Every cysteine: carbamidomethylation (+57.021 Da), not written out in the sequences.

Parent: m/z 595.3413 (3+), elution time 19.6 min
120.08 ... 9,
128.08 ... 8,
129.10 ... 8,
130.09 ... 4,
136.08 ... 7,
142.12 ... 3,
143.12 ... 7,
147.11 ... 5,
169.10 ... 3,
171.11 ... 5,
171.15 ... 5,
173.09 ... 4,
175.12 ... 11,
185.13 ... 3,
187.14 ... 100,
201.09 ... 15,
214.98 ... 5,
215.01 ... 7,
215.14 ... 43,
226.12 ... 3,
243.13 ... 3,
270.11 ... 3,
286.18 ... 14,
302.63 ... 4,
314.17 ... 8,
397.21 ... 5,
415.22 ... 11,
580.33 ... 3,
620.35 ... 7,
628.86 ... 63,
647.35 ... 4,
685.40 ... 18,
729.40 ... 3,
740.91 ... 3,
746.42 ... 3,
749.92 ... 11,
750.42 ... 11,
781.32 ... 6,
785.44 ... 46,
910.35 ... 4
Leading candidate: TLAELPAGSVVGSASLRR (prob. 90%)
Modifications: none; Chemical formula: C76H134N24O25; Theoretical neutral mass: 1782.9952 Da; Intensity explained: 79%; Backbone bonds with an ion: 6 of 17; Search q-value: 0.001
Peak annotations: 175.12: y(1), 580.33: y(12)²⁺, 628.86: y(13)²⁺, 685.40: y(14)²⁺, 749.92: y(15)²⁺, 785.44: y(16)²⁺, 215.14: b(2), 286.18: b(3), 415.22: b(4), 729.40: y(7)-NH3, 620.35: y(13)-NH3²⁺, 397.21: b(4)-H2O, 187.14: a(2), 169.10: int. PA, 173.09: int. AE-CO, 185.13: int. LA, 201.09: int. AE, 226.12: int. PAG, 243.13: int. EL, 314.17: int. LAE, 750.42: y(15)²⁺ isotope

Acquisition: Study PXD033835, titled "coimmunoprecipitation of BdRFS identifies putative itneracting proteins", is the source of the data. Organism of origin: Brachypodium distachyon. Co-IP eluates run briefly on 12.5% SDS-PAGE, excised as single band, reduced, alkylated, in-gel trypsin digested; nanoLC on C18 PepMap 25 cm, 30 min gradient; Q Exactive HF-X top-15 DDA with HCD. Sample conditions: material: leaf; health: healthy; extract: co-immunoprecipitation eluate, in-gel trypsin digest. The digestion used trypsin. Fragmentation used: HCD.